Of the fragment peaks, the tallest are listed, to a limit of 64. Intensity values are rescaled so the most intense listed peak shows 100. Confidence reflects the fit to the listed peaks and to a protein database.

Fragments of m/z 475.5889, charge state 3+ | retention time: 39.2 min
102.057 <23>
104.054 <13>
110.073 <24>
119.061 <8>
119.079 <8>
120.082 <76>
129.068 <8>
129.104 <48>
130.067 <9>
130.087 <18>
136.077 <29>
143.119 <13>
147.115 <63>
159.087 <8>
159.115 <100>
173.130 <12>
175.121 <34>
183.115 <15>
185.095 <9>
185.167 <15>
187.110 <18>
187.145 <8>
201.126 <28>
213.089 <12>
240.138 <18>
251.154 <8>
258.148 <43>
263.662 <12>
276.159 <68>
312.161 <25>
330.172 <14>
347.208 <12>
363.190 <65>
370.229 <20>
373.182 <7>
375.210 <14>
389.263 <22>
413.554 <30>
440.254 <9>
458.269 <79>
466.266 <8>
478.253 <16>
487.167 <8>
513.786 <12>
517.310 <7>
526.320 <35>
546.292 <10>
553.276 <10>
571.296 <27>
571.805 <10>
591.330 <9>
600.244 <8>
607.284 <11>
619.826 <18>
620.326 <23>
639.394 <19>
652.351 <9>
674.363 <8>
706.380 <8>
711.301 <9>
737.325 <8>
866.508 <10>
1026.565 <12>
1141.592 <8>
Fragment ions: y(1) (175.121), y(4) (526.320), y(4)++ (263.662), y(5) (639.394), y(8) (1026.565), y(8)++ (513.786), y(9) (1141.592), y(9)++ (571.296), y(10)++ (619.826), y(10)+++ (413.554), b(2) (187.110), a(2) (159.115), internal VPD (312.161), internal PDC(+57.02)N (487.167), imm(H) (110.073), y(10)++ isotope (620.326)
Proposed peptide: SVPDC(+57.02)NLLHTLR, probability 99%
Modifications: carbamidomethylation on C5
Precursor mass error: +14.5 ppm
Share of listed intensity explained: 30%
Bond coverage: 6 of 11
Protein's organism: Homo sapiens

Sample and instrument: The analysed material came from Homo sapiens. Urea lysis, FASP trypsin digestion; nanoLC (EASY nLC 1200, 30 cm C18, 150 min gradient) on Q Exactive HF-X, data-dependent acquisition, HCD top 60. Conditions of this sample: strain: HK-2; material: cells. Digestion: trypsin. Note that fragmentation was by HCD.